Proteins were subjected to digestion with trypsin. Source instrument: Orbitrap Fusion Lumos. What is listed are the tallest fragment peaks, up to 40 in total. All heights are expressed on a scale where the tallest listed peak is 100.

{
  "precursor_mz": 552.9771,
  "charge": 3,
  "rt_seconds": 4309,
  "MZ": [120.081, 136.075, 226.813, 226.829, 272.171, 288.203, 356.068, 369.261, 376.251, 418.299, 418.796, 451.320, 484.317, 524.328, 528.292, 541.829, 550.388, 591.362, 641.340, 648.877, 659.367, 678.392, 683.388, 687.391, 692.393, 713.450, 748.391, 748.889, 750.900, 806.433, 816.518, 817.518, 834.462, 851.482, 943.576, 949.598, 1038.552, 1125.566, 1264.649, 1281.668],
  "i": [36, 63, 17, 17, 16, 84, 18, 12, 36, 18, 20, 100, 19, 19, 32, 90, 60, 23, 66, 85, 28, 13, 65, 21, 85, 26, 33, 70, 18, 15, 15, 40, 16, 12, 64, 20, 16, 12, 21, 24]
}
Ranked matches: {"(+304.21)-APEGFFYLRPR": "99%"}
Formula: C73[13C]7H118N18[15N]2O18; Precursor error: -0.8 ppm; Explained intensity: 29%; Backbone bonds with an ion: 5 of 10; Measured neutral mass: 1655.909 Da; Residues whose order the peaks leave open: P2-E3, F6-R9, P10-R11
Annotated peaks: {"y2 +PR": 272.171, "y6": 851.482, "y8++ +GF": 528.292, "y10 +PE": 1281.668, "y10++": 641.340, "b1 +(+304.21)-A": 376.251, "b4 +PEG": 659.367, "b5 +F": 806.433, "y4-NH3": 524.328, "y5-NH3": 687.391, "y6-NH3": 834.462, "y8-NH3": 1038.552, "y10-NH3": 1264.649, "immonium F": 120.081, "immonium Y": 136.075}